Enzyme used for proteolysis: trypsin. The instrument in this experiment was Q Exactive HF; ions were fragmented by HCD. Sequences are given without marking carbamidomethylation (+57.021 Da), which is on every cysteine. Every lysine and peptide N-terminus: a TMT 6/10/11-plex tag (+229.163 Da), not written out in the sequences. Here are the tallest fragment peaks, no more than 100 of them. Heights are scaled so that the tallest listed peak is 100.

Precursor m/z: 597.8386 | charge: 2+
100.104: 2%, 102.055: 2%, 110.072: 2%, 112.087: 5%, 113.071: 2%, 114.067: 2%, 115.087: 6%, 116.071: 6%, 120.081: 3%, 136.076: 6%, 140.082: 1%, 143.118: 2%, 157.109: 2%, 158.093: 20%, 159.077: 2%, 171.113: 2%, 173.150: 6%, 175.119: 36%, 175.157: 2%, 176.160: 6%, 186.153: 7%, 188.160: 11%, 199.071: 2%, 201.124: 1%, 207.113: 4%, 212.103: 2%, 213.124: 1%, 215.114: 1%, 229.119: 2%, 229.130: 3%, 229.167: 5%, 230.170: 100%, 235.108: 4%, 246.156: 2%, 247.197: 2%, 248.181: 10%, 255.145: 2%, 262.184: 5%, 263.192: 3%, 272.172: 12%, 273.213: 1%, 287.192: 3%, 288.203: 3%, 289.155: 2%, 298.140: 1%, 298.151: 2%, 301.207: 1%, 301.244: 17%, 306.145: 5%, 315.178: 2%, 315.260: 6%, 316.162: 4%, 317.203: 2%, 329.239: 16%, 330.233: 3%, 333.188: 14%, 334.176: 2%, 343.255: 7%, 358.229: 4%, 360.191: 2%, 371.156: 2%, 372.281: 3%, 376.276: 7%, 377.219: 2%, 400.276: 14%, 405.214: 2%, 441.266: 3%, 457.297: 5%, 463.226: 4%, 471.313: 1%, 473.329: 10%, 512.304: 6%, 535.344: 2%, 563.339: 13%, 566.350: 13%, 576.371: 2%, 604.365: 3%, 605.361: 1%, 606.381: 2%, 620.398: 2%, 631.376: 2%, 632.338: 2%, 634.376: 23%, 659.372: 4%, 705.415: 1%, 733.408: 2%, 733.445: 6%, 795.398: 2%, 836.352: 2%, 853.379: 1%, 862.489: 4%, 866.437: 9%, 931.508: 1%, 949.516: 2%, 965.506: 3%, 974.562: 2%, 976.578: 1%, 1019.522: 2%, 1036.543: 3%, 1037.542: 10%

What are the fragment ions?
102.055 E immonium | 112.087 R-NH3 immonium | 136.076 Y immonium | 157.109 y1-H2O | 158.093 y1-NH3 | 175.119 y1 | 229.130 y2-NH3 | 230.170 tag ion | 246.156 y2 | 301.244 a1 | 306.145 AYA internal | 315.178 y3-H2O | 316.162 y3-NH3 | 329.239 b1 | 333.188 y3 | 334.176 YAV internal | 372.281 a2 | 400.276 b2 | 405.214 AYAV internal | 535.344 a3 | 563.339 b3 | 606.381 a4 | 632.338 y6 | 634.376 b4 | 733.445 b5 | 795.398 y7 | 862.489 b6 | 866.437 y8 | 931.508 b7-H2O | 949.516 b7

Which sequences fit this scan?
- VAYAVESAR (confidence 0.99)

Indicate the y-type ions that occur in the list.
y1, y2, y3, y6, y7 and y8.

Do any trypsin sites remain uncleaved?
None.

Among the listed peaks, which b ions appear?
b1, b2, b3, b4, b5, b6 and b7.